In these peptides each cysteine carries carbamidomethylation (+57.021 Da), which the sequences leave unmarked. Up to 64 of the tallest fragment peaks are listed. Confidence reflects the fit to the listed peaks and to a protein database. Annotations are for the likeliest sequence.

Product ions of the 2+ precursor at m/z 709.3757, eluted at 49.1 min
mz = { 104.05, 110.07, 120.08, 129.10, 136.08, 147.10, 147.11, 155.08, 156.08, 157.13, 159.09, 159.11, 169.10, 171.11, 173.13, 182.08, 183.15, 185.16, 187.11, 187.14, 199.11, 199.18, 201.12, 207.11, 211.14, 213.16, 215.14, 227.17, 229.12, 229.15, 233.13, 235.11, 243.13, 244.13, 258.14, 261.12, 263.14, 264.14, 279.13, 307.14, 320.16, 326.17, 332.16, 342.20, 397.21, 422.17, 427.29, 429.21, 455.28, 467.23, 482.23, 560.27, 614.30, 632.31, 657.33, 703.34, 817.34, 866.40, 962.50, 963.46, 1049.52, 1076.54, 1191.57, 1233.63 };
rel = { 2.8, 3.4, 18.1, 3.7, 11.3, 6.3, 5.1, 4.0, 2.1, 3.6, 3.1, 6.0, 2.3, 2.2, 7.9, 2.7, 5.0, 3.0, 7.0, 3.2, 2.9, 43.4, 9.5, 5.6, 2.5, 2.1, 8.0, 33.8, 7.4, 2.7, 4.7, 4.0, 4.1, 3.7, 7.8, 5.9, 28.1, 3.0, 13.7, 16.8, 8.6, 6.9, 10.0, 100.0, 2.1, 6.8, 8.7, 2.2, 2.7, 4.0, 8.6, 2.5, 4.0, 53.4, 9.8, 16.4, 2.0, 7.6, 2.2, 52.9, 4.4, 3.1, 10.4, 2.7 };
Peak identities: {"y1 +K": 147.11, "y2 +C": 307.14, "y3 +D": 422.17, "y5 +PL": 632.31, "y6 +A": 703.34, "y7 +Y": 866.40, "y8 +P": 963.46, "y8^2+": 482.23, "y9 +L": 1076.54, "y10 +D": 1191.57, "b2 +IL": 227.17, "b3 +D": 342.20, "b4 +L": 455.28, "y1-H2O": 129.10, "y5-H2O": 614.30, "a2": 199.18, "a4": 427.29, "int AP": 169.10, "int LP-CO": 183.15, "int LD-CO": 201.12, "int YA-CO": 207.11, "int LP": 211.14, "int LD": 229.12, "int PY-CO": 233.13, "int YA": 235.11, "int PY": 261.12, "int DLP": 326.17, "int PYA": 332.16, "int APLD": 397.21, "int PYAP": 429.21, "int PYAPLD": 657.33, "imm Y": 136.08}
Suggested sequence: ILDLPYAPLDCK
Match confidence: 0.99
Mods: only the fixed ones; Explained intensity: 72%; Bond coverage: 9 of 11; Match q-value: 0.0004; Measured neutral mass: 1416.737 Da

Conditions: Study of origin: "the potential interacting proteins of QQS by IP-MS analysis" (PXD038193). This one is from Arabidopsis thaliana. Experimental condition: material: anthers; time: flower stage 12-15; genotype: QQS overexpression (35S:QQS-GFP); extract: anti-GFP immunoprecipitation. Protein cleavage by trypsin. The instrument was LTQ, and the fragmentation method was HCD.